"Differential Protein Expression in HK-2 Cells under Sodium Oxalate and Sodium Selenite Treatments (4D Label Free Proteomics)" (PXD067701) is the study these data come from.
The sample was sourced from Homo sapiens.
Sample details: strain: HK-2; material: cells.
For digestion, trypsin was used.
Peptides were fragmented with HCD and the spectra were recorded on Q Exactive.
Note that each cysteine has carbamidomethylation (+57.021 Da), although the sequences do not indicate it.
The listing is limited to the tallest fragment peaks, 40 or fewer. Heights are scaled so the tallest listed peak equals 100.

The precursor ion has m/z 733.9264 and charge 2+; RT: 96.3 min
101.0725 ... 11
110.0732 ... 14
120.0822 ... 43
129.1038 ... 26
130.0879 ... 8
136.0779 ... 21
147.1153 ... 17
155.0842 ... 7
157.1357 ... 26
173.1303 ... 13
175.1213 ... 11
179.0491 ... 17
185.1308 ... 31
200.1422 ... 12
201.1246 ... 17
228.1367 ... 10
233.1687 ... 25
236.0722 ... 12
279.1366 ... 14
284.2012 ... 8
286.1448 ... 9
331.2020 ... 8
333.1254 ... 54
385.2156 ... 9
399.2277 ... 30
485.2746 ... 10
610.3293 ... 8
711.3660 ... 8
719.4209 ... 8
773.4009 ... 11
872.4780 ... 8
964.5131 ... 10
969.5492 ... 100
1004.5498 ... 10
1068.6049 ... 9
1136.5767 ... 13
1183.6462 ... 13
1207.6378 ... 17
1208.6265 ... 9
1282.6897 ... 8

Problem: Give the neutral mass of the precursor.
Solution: It comes to 1465.838 Da, via (m/z − 1.00728) × 2.

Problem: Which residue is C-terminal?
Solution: R = arginine.

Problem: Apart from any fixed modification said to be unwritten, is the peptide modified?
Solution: None to report.

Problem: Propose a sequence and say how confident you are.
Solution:
* AIVDVPVGEELLGR (0.99)

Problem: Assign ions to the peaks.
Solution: a2 = 157.14 | y1 = 175.12 | b2 = 185.13 | b3 = 284.20 | internal VGE = 286.14 | b4 = 399.23 | y9^2+ = 485.27 | y8 = 872.48 | y9 = 969.55 | y10 = 1068.60 | y11 = 1183.65 | y12 = 1282.69

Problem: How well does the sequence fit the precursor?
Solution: +16.5 ppm, based on a calculated m/z of 733.9143.